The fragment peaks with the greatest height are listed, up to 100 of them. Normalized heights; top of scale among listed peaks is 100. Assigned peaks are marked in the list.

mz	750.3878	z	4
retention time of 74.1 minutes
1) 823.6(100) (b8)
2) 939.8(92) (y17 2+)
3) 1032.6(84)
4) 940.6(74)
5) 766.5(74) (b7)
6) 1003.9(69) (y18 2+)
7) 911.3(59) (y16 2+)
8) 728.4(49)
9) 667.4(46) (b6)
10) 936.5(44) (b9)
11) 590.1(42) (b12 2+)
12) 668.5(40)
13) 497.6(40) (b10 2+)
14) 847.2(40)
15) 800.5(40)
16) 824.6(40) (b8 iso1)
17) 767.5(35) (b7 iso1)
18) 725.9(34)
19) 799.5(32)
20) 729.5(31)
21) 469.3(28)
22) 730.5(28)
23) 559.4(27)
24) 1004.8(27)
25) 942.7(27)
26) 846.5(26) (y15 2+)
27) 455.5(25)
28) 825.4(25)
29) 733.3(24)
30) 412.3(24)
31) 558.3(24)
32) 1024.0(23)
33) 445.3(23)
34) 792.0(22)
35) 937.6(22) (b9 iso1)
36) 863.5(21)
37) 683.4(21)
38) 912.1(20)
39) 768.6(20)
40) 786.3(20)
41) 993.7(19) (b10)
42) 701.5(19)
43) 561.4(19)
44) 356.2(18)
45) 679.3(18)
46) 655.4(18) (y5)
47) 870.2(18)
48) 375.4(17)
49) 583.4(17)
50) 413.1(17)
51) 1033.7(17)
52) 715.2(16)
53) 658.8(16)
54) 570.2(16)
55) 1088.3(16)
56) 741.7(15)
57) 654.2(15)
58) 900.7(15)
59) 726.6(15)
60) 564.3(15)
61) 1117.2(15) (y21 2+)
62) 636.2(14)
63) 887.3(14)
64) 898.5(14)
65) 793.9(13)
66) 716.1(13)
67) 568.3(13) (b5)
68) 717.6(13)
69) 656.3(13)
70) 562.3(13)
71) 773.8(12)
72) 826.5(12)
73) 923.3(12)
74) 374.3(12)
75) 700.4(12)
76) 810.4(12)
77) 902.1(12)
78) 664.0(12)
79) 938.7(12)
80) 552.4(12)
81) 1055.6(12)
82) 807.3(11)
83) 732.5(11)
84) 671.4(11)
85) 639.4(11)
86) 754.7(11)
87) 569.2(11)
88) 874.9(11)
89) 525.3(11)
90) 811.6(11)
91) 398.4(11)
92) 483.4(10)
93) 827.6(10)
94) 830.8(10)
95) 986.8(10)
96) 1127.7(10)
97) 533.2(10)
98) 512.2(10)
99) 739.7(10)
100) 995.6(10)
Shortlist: {"RNSPLVVGLGQGEN(+0.98)FLASDVAAFIEHTR": "85%"}
Chemical formula: C132H208N38O42
Precursor error: -2.9 ppm
Explained intensity: 32%
Bond coverage: 10 of 27
Residues the ladder does not order: R1-L5, N14-F23, I24-R28

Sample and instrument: Source species: Cutibacterium granulosum DSM 20700. Protease: trypsin. Acquired on Orbitrap Fusion Lumos with CID. Low-resolution MS/MS; allow 0.5 m/z on fragment masses.